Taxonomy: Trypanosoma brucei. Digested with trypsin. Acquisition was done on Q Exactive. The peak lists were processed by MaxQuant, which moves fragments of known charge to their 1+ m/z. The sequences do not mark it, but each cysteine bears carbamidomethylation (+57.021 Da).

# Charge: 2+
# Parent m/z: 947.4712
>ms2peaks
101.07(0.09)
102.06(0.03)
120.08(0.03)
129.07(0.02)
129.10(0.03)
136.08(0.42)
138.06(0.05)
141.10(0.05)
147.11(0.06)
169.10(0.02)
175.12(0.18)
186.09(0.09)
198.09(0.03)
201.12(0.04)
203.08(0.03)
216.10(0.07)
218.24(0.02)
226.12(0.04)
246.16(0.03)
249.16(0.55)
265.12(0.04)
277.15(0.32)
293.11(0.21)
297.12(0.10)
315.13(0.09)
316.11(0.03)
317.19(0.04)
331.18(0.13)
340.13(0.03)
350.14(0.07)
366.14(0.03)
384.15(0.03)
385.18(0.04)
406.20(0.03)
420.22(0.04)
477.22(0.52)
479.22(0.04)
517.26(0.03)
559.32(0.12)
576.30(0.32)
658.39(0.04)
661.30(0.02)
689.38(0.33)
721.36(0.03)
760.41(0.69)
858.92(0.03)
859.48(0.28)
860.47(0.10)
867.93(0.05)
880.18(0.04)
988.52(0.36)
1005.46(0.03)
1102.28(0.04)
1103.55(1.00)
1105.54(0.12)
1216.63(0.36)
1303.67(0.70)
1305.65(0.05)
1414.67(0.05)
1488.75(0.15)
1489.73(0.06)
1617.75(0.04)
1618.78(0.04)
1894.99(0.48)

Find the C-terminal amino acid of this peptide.
R, that is, arginine.

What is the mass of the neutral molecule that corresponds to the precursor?
A neutral mass of 1892.928 Da follows from (m/z − 1.00728) × 2.

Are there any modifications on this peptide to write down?
The answer is no.

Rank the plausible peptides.
IYEGQSLDEVALVCAAR, almost certain, 99%

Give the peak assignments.
1103.55 → y10
1303.67 → y12
760.41 → y7
249.16 → a2
477.22 → y4
136.08 → imm. Y
1216.63 → y11
988.52 → y9
689.38 → y6
576.30 → y5
277.15 → b2
859.48 → y8
293.11 → internal-YE
175.12 → y1
1488.75 → y14
297.12 → internal-EGQ-H2O
315.13 → internal-EGQ
101.07 → imm. Q
186.09 → internal-GQ
216.10 → internal-QS
350.14 → internal-YEG
265.12 → internal-YE-CO
317.19 → y3
201.12 → internal-SL
102.06 → imm. E
198.09 → internal-QS-H2O
406.20 → b3
246.16 → y2

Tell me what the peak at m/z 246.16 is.
Peak m/z 246.16 -> y2: the last 2 residues (AR), charge 1+.

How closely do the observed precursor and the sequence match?
The calculated value is m/z 947.4724, and the resulting error is -1.2 ppm.

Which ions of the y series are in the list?
y1, y2, y3, y4, y5, y6, y7, y8, y9, y10, y11, y12 and y14.